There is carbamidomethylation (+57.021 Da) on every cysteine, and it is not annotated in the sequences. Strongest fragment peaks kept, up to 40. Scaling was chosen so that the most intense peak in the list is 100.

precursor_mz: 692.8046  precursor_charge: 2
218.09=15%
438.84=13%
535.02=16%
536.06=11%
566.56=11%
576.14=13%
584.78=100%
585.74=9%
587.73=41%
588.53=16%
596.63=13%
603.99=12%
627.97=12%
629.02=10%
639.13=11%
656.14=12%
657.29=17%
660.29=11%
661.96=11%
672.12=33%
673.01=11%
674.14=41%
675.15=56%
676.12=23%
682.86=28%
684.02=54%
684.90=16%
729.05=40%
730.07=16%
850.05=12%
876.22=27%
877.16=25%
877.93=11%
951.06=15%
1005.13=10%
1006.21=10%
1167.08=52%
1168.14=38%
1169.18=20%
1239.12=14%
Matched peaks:
218.09 → y(2)
438.84 → y(8)^2
535.02 → y(5)
584.78 → y(10)^2
627.97 → a(5)
656.14 → b(5)
672.12 → y(6)
673.01 → y(6) M+1
684.02 → prec-H2O^2
729.05 → y(7)
730.07 → y(7) M+1
850.05 → b(7)
876.22 → y(8)
951.06 → b(8)
1005.13 → y(9)
1167.08 → b(10)
Best candidate: SEYEFGHTTDAK, almost certain, 99%
Elemental formula: C60H85N15O23 | Calculated monoisotopic mass: 1383.5943 Da | Mass error: +0.3 ppm | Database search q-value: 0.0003 | Neutral mass: 1383.595 Da

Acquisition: Digestion enzyme: trypsin. The experiment used CID for fragmentation. Fragment m/z values are accurate only to about 0.5.